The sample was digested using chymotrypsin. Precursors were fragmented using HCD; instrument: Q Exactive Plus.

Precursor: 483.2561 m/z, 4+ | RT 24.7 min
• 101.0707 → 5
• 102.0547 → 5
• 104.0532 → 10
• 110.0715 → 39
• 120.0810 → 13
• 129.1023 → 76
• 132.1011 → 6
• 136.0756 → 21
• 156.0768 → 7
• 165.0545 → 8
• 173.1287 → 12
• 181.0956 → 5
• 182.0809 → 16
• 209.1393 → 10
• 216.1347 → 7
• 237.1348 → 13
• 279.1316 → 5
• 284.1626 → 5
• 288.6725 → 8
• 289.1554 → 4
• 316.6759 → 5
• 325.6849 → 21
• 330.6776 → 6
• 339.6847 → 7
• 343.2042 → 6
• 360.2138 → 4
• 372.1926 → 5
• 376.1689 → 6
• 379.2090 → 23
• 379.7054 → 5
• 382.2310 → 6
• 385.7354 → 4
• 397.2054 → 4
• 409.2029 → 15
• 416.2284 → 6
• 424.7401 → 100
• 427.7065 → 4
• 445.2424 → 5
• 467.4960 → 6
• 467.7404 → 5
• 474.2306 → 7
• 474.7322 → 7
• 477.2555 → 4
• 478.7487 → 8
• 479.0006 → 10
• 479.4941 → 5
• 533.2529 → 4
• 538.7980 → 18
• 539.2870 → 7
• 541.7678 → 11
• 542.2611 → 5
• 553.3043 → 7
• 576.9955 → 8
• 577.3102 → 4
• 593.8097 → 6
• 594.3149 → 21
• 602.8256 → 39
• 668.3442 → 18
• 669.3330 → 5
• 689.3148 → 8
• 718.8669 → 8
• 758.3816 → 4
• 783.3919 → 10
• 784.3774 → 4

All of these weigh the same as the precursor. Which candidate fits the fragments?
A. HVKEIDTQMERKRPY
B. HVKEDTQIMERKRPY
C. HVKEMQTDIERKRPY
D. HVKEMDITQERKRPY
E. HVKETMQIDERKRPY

HVKETMQIDERKRPY, labeled E.

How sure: very strong
Fragment annotation: 182.0809 is y1, 279.1316 is y2, 360.2138 is y5^2, 424.7401 is y6^2, 538.7980 is y8^2, 602.8256 is y9^2, 668.3442 is y10^2, 718.8669 is y11^2, 783.3919 is y12^2, 237.1348 is b2, 427.7065 is b7^2, 541.7678 is b9^2, 416.2284 is y6-NH3^2, 594.3149 is y9-NH3^2, 577.3102 is b5-H2O, 289.1554 is b5-H2O^2, 533.2529 is b9-NH3^2, 209.1393 is a2, 478.7487 is prec-H2O^4, 479.0006 is prec-NH3^4, 101.0707 is imm. Q, 102.0547 is imm. E, 104.0532 is imm. M, 110.0715 is imm. H, 136.0756 is imm. Y